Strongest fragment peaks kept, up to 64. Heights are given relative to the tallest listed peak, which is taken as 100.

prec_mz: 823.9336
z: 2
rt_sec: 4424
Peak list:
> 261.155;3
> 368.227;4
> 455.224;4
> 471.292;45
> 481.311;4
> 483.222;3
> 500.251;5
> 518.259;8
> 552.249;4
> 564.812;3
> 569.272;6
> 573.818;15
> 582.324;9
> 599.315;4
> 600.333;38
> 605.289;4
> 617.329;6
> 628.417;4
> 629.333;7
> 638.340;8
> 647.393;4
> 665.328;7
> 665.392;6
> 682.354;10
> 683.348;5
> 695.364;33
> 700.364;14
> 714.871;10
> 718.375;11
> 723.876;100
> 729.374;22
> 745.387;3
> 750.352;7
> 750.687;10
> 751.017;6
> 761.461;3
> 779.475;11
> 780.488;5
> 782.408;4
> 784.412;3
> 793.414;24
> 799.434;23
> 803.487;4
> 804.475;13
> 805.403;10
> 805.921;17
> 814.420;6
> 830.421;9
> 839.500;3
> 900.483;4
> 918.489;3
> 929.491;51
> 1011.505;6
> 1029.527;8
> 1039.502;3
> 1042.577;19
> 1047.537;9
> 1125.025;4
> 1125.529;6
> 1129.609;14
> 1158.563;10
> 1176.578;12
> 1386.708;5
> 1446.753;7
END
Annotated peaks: y3 +GGK 261.155, y5 +PL 471.292, y6 +Q[Deamidated] 600.333, y7 +Q[Deamidated] 729.374, y8 +T 830.421, y9 +V 929.491, y10 +L 1042.577, y11 +S 1129.609, y13(2+) +PY 695.364, y14 +G 1446.753, y14(2+) 723.876, b5 518.259, b6 +S 605.289, b7 +L 718.375, b9 +VT 918.489, b10 +Q[Deamidated] 1047.537, b11 +Q[Deamidated] 1176.578, b13 +PL 1386.708, y14-18(2+) 714.871, b5-18 500.251, b7-18 700.364, b8-18 799.434, b9-18 900.483, b10-18 1029.527, b11-18 1158.563
Putative peptide: SIGPYSLVTQ[Deamidated]Q[Deamidated]PLGGK [very high, 99%]
Molecular formula: C74H119N17O25; Calculated monoisotopic mass: 1645.8563 Da; Bonds covered: 10 of 15; Observed mass: 1645.853 Da; Order taken from the database: S1-I2, P4-Y5, P12-L13, G14-K16

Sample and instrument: Cleaved with trypsin. Fragmentation was carried out by CID, with LTQ Orbitrap Velos as the instrument.